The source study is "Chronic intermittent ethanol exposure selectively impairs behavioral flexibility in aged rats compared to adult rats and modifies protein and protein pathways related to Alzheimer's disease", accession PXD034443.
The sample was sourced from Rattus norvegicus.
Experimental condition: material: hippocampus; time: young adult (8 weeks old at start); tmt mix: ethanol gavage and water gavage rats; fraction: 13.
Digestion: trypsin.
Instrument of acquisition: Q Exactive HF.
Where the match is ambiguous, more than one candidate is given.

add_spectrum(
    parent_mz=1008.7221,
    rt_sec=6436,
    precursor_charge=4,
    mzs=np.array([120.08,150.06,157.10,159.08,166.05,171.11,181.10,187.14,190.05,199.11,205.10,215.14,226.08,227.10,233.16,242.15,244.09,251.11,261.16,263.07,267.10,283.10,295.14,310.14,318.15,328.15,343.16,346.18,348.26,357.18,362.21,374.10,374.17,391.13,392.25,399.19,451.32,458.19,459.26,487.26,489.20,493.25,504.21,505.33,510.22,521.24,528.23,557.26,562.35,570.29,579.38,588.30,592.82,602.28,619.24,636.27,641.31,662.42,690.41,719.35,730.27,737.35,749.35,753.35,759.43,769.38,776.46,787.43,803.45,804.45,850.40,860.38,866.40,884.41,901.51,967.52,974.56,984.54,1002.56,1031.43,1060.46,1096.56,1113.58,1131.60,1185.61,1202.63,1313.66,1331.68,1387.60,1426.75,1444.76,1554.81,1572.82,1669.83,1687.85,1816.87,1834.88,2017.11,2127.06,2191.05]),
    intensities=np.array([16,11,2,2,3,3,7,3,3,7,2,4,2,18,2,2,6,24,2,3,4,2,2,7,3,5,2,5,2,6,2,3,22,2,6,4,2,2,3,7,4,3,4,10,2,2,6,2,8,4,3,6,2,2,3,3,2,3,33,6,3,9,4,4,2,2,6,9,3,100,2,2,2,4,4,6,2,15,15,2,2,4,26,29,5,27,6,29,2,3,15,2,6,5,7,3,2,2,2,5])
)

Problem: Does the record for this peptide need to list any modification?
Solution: Yes. On the peptide: a TMTpro tag on the N-terminus and oxidation on M14.

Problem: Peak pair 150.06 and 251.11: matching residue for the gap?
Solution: Gap of 101.05 observed, consistent with residue mass 101.05 for threonine (T).

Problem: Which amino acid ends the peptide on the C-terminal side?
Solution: The residue is methionine (M).

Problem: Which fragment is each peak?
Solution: 804.45 b5; 690.41 b4; 1131.60 b8; 1331.68 b10; 1202.63 b9; 1113.58 b8-H2O; 251.11 y2; 374.17 FPE internal; 227.10 PE internal; 120.08 imm. F; 984.54 b7-H2O; 1444.76 b11; 1002.56 b7; 150.06 y1; 505.33 b2; 787.43 b5-NH3; 737.35 y6; 562.35 b3; 310.14 PTE-H2O internal; 1687.85 b13; 199.11 PT internal; 487.26 PEFL internal; 181.10 PT-H2O internal; 244.09 QD internal; 1313.66 b10-H2O; 528.23 PTEAE internal; 392.25 b1; 719.35 y6-H2O; 1572.82 b12; 776.46 a5; 357.18 LQD internal; 588.30 PEFLT internal; 1185.61 b9-NH3; 1669.83 b13-H2O; 2191.05 b17; 328.15 PTE internal; 346.18 y3-H2O; 399.19 PTEA internal; 215.14 TI internal; 901.51 b6; 504.21 LQDM(+15.99) internal; 489.20 DFPE internal; 1426.75 b11-H2O; 662.42 a4; 263.07 DM(+15.99) internal; 187.14 TI-CO internal; 171.11 LG internal; 493.25 y4-H2O; 1816.87 b14-H2O; 343.16 NEV internal; 974.56 a7; 641.31 PTEAEL internal; 233.16 FL-CO internal; 458.19 NEVD internal; 2127.06 b17-CH4SO; 391.13 QDM(+15.99) internal; 362.21 FLT internal; 261.16 FL internal; 1554.81 b12-H2O; 1834.88 b14; 521.24 FPEF internal; 159.08 GT internal; 242.15 LQ internal

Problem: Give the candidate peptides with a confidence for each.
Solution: {"(+304.21)-SLGQNPTEAELQDM(+15.99)INEVDADGNGTIDFPEFLTM": 0.99}

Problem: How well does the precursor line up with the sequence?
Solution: Calculation gives m/z 1008.7229, hence an error of -0.8 ppm.

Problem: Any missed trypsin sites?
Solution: No missed sites.

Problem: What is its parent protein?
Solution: Calmodulin-1 (Calm1, P0DP29), residues 39 to 72 (not unique: other genes encoding it, 3).

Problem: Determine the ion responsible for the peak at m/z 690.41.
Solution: Ion b4 is the peak at m/z 690.41: the first 4 residues (SLGQ), charge 1+.